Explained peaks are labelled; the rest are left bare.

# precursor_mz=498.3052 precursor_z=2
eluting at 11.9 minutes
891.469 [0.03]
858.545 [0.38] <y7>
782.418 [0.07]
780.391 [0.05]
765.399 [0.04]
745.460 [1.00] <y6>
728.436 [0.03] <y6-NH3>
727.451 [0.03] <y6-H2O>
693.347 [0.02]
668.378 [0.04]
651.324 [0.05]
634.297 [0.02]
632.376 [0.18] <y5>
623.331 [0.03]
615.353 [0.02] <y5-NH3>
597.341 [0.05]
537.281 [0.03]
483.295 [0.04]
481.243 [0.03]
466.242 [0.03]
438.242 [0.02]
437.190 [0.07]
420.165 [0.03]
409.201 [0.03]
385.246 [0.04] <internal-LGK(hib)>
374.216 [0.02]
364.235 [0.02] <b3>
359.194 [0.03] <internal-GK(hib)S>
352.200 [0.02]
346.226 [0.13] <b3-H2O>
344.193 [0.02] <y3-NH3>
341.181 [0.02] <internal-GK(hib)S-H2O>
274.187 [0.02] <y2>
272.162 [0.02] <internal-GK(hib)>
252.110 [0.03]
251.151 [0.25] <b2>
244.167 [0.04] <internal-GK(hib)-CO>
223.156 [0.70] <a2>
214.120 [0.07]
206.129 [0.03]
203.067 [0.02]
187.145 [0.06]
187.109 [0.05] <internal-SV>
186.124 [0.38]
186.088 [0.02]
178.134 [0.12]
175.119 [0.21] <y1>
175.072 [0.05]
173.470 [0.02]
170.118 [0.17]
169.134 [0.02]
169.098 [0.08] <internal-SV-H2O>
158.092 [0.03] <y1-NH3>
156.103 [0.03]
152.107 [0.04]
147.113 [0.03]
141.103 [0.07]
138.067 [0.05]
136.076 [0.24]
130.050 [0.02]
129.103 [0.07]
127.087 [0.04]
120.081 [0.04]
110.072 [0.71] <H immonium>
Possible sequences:
1. HILGK(hib)SVR: 90%
Modifications: hydroxyisobutyrylation on K5 | Molecular formula: C44H78N14O12 | Error: +3.5 ppm | Explained intensity: 63% | Backbone bonds with an ion: 5 of 7 | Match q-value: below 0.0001 | Protein: E3 ubiquitin-protein ligase HUWE1 (Huwe1, Q7TMY8)

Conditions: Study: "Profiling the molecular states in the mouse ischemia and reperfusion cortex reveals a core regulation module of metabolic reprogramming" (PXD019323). organism=Mus musculus. Protein digestion was performed with trypsin. Acquired on Q Exactive Plus with HCD.